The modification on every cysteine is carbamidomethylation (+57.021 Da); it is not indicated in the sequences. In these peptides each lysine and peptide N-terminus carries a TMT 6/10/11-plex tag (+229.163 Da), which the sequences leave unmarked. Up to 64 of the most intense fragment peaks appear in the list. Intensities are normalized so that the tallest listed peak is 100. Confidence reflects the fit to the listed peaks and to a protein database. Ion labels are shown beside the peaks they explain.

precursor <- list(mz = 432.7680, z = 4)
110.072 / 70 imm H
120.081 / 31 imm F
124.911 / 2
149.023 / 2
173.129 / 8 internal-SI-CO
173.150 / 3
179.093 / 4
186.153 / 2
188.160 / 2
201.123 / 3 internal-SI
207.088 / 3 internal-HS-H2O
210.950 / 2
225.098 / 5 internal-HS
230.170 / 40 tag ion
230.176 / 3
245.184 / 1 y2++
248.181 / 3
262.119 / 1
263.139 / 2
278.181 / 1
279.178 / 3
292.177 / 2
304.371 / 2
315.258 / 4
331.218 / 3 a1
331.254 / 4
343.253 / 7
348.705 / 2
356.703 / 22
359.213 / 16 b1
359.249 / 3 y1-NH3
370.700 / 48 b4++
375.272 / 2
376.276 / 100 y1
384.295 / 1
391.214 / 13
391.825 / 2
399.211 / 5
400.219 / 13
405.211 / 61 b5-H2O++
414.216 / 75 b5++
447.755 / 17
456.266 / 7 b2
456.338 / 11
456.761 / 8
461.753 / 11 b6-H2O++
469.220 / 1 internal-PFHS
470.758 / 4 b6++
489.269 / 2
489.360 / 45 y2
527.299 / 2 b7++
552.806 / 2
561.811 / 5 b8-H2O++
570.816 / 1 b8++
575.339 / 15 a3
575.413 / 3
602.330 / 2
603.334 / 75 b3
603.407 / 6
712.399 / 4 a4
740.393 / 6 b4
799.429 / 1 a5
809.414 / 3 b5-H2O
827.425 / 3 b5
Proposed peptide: EPFHSILSVLK - high, 99%
Modified residues: only the fixed ones
Molecular formula: C76[13C]8H136N16[15N]2O20
Theoretical neutral mass: 1727.0387 Da
Precursor error: +2.4 ppm
Bonds covered: 10 of 10
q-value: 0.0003
Protein's organism: Homo sapiens
Observed mass: 1727.043 Da

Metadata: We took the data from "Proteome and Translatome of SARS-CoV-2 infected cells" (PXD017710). Sample organism: Homo sapiens. The sample: run type: fraction series; material: cells; fraction: 8. Enzyme used for proteolysis: trypsin. Mass spectrometer Q Exactive HF, fragmentation HCD.